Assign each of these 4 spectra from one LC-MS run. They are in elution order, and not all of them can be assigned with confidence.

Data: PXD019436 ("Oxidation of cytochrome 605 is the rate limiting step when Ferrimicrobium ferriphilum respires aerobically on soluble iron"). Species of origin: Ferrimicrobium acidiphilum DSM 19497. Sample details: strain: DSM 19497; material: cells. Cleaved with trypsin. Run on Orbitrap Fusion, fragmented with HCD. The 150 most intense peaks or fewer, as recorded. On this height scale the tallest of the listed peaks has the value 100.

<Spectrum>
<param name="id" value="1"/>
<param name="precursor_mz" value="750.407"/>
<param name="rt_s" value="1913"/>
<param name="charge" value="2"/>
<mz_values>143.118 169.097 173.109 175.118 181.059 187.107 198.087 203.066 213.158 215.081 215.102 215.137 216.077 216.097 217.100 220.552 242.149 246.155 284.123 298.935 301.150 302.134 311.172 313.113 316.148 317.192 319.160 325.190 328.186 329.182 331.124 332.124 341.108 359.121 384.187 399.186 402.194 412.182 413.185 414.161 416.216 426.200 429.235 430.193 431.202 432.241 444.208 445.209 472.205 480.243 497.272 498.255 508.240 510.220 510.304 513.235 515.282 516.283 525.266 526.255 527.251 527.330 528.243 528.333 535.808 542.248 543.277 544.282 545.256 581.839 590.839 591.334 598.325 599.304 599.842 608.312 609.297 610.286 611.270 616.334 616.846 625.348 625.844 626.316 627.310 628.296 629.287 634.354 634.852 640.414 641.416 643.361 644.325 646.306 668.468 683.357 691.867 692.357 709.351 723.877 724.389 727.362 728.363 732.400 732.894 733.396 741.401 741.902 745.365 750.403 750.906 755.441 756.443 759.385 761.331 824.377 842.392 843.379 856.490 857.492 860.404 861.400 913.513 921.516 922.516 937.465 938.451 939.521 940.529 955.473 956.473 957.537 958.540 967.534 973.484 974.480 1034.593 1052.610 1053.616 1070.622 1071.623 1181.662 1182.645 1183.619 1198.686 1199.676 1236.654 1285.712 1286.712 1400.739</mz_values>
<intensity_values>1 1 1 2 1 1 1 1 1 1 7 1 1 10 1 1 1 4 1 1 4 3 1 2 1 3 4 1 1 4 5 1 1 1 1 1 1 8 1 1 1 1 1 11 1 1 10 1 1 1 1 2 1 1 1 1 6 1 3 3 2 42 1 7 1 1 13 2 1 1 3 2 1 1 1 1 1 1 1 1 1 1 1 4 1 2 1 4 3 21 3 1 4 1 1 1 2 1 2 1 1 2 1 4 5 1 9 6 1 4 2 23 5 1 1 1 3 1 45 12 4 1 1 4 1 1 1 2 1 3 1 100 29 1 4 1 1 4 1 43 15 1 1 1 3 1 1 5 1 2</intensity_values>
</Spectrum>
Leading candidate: VDSQLTTDIPLAAR
Confidence: high
Next best: n/a
Backbone bonds with an ion: 12 of 13 | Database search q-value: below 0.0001 | Source protein: histidine kinase (tcrY, A0A0D8FYA4) | Residues the ladder does not order: P10-L11
Peak labels: {"175.118": "y1", "187.107": "a2", "198.087": "internal-SQ-H2O", "203.066": "internal-DS", "215.102": "b2", "215.137": "internal-LT", "216.097": "internal-SQ", "217.100": "internal-SQ isotope", "242.149": "internal-QL", "246.155": "y2", "284.123": "b3-H2O", "302.134": "b3", "311.172": "internal-SQL-H2O", "313.113": "internal-DSQ-H2O", "317.192": "y3", "329.182": "internal-SQL", "331.124": "internal-DSQ", "332.124": "internal-DSQ isotope", "412.182": "b4-H2O", "413.185": "b4-H2O isotope", "430.193": "b4", "444.208": "internal-DSQL", "445.209": "internal-DSQL isotope", "510.304": "y5-NH3", "515.282": "a5", "516.283": "a5 isotope", "525.266": "b5-H2O", "526.255": "b5-NH3", "527.330": "y5", "528.333": "y5 isotope", "543.277": "b5", "544.282": "b5 isotope", "590.839": "y11-H2O++", "599.842": "y11++", "616.334": "a6", "626.316": "b6-H2O", "634.354": "y12-H2O++", "634.852": "y12-H2O++ isotope", "640.414": "y6", "641.416": "y6 isotope", "643.361": "y12++", "644.325": "b6", "691.867": "y13-H2O++", "692.357": "y13-NH3++", "727.362": "b7-H2O", "728.363": "b7-H2O isotope", "741.401": "prec-H2O++", "741.902": "prec-H2O++ isotope", "750.403": "prec++", "750.906": "prec++ isotope", "755.441": "y7", "756.443": "y7 isotope", "842.392": "b8-H2O", "843.379": "b8-NH3", "856.490": "y8", "857.492": "y8 isotope", "860.404": "b8", "861.400": "b8 isotope", "939.521": "y9-H2O", "940.529": "y9-H2O isotope", "955.473": "b9-H2O", "956.473": "b9-H2O isotope", "957.537": "y9", "958.540": "y9 isotope", "973.484": "b9", "974.480": "b9 isotope", "1052.610": "y10-H2O", "1053.616": "y10-H2O isotope", "1070.622": "y10", "1071.623": "y10 isotope", "1181.662": "y11-NH3", "1183.619": "b11", "1198.686": "y11", "1236.654": "b12-H2O", "1285.712": "y12", "1286.712": "y12 isotope", "1400.739": "y13"}

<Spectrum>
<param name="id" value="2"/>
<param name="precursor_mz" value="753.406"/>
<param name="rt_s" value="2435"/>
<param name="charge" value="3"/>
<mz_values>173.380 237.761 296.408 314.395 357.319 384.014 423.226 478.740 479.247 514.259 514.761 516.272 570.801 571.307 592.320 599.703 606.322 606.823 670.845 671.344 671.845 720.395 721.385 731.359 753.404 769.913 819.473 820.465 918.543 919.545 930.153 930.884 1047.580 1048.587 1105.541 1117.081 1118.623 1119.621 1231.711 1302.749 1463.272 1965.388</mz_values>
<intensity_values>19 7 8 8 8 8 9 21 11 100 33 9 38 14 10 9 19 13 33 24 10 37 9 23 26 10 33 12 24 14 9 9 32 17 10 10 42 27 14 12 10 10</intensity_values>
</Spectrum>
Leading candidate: HGAHLTNPQALAEVVVQQFAK
Confidence: fairly high
Next best: n/a
Backbone bonds with an ion: 9 of 20 | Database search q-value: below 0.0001 | Source protein: 2-succinyl-6-hydroxy-2, 4-cyclohexadiene-1-carboxylate synthase (FEAC_27390, A0A0D8FQI3) | Residues the ladder does not order: H1-L5, T6-N7, P8-Q9, V16-K21
Peak labels: {"478.740": "b9++", "479.247": "b9++ isotope", "514.259": "b10++", "514.761": "b10++ isotope", "516.272": "b5", "570.801": "b11++", "571.307": "b11++ isotope", "606.322": "b12++", "606.823": "b12++ isotope", "670.845": "b13++", "671.344": "b13++ isotope", "671.845": "b13++ 2nd isotope", "720.395": "y6", "731.359": "b7", "769.913": "b15++", "819.473": "y7", "918.543": "y8", "919.545": "y8 isotope", "1047.580": "y9", "1048.587": "y9 isotope", "1118.623": "y10", "1119.621": "y10 isotope", "1231.711": "y11", "1302.749": "y12"}

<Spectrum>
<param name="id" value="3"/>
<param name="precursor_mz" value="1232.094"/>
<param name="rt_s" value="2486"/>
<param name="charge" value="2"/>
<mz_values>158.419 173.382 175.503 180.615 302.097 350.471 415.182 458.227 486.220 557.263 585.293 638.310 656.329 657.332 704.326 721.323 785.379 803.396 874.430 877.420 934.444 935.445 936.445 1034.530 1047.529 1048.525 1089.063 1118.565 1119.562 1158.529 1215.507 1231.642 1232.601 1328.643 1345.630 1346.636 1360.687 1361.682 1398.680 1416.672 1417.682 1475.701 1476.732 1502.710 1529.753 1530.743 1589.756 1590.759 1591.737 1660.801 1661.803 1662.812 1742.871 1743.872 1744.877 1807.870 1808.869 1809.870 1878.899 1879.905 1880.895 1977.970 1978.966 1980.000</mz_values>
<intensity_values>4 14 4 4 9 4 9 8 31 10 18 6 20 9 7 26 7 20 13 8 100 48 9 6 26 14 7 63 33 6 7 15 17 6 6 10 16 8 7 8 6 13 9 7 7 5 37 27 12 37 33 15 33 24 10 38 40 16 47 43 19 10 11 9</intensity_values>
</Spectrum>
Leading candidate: DGELAVAFANDEIAIGRPSSTC[Carbamidomethyl]IG
Confidence: high
Next best: n/a
Backbone bonds with an ion: 14 of 23 | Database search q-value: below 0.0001 | Source protein: Uncharacterized protein (FEAC_30370, A0A0D8FPM5) | Residues the ladder does not order: D1-E3, E12-I13, P18-G24
Peak labels: {"302.097": "b3", "415.182": "b4", "458.227": "a5", "486.220": "b5", "585.293": "b6", "638.310": "b7-H2O", "656.329": "b7", "657.332": "b7 isotope", "721.323": "y7", "785.379": "b8-H2O", "803.396": "b8", "874.430": "b9", "877.420": "y8", "934.444": "y9", "935.445": "y9 isotope", "936.445": "y9 2nd isotope", "1047.529": "y10", "1048.525": "y10 isotope", "1118.565": "y11", "1119.562": "y11 isotope", "1215.507": "b12-NH3", "1345.630": "b13", "1346.636": "b13 isotope", "1360.687": "y13", "1361.682": "y13 isotope", "1416.672": "b14", "1417.682": "b14 isotope", "1475.701": "y14", "1529.753": "b15", "1589.756": "y15", "1590.759": "y15 isotope", "1660.801": "y16", "1661.803": "y16 isotope", "1662.812": "y16 2nd isotope", "1742.871": "b17", "1743.872": "b17 isotope", "1744.877": "b17 2nd isotope", "1807.870": "y17", "1808.869": "y17 isotope", "1809.870": "y17 2nd isotope", "1878.899": "y18", "1879.905": "y18 isotope", "1880.895": "y18 2nd isotope", "1977.970": "y19", "1978.966": "y19 isotope"}

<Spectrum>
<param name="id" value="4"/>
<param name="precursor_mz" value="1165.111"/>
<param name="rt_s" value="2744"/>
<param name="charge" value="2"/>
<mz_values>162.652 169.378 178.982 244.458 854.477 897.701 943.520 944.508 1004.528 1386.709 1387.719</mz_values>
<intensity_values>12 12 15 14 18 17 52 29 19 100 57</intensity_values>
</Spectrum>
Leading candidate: SRLESEGISAGALDAIEERVAR
Confidence: low
Next best: n/a
Peak labels: {"854.477": "y7-H2O", "943.520": "y8", "1386.709": "b14", "1387.719": "b14 isotope"}